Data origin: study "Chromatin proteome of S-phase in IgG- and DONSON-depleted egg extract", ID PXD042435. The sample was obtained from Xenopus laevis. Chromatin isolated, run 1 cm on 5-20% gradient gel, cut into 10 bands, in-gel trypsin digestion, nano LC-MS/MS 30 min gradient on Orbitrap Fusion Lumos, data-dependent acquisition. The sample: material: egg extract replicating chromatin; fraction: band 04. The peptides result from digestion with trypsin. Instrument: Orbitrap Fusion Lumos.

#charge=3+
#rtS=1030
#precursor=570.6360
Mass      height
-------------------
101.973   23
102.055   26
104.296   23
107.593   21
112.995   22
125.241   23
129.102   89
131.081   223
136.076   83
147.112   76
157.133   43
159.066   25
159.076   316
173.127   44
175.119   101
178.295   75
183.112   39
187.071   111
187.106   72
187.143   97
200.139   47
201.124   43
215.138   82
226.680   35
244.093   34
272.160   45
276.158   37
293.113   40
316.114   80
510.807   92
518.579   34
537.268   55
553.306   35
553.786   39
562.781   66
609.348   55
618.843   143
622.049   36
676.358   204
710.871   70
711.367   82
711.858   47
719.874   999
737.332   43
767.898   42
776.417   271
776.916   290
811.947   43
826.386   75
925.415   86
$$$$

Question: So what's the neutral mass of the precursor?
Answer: Take the m/z, subtract 1.00728, multiply what remains by 3, and you get 1708.886 Da.

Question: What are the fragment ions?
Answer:
175.119 y(1)
609.348 y(5)
510.807 y(9)++
618.843 y(11)++
676.358 y(12)++
719.874 y(13)++
776.417 y(14)++
159.076 b(2)
272.160 b(3)
710.871 y(13)-H2O++
711.367 y(13)-NH3++
767.898 y(14)-NH3++
131.081 a(2)
173.127 internal IS-CO
183.112 internal IS-H2O
187.071 internal DA
201.124 internal IS
776.916 y(14)++ M+1

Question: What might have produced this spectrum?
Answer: SAISDTDALARPSLHR
Assignment confidence: very high, 99%

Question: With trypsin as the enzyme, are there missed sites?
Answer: No.

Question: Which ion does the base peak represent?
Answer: m/z 719.874 is y(13)++: the last 13 residues (SDTDALARPSLHR), charge 2+.

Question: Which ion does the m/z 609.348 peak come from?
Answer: m/z 609.348 is due to y(5), that is, the last 5 residues (PSLHR), charge 1+.